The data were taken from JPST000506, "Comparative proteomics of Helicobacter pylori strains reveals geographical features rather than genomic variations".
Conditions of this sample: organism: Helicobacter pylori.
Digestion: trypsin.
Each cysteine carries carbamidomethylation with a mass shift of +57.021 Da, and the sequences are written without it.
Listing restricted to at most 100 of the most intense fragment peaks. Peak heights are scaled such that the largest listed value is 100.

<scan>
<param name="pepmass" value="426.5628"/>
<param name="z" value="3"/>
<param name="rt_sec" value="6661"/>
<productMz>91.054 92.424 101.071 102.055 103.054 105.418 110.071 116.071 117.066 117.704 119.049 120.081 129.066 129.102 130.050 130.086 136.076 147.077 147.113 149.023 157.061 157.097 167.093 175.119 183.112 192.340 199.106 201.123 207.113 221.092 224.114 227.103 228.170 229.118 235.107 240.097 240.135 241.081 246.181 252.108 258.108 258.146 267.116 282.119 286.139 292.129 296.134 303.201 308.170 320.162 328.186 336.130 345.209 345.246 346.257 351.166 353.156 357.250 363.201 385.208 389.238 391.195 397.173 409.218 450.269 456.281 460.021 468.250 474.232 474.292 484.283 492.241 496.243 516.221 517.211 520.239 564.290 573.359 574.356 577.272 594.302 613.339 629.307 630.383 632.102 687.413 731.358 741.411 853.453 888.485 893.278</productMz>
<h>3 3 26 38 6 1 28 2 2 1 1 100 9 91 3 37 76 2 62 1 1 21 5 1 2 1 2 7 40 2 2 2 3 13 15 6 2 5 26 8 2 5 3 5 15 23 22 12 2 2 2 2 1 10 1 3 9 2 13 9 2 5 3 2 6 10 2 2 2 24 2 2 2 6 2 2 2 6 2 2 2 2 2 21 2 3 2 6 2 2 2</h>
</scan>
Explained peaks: 101.07 imm(Q), 102.06 imm(E), 129.10 y1-H2O+, 130.09 y1-NH3+, 136.08 imm(Y), 147.11 y1+, 207.11 a2+, 228.17 y2-H2O+, 235.11 b2+, 246.18 y2+, 286.14 int GVE, 292.13 b3+, 320.16 int YGV, 328.19 int VEV, 345.25 y3+, 363.20 a4+, 385.21 int GVEV, 391.20 b4+, 456.28 y4-H2O+, 474.29 y4+, 492.24 a5+, 520.24 b5+, 573.36 y5+, 630.38 y6+, 741.41 y7-NH3+
Interpretation: AYGVEQGVEVVK - 0.99
Modifications: none
Chemical formula: C57H92N14O19
Precursor error: +0.2 ppm
Share of listed intensity explained: 61%
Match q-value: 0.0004
Taxon: Helicobacter pylori
Order not shown by the fragments: A1-Y2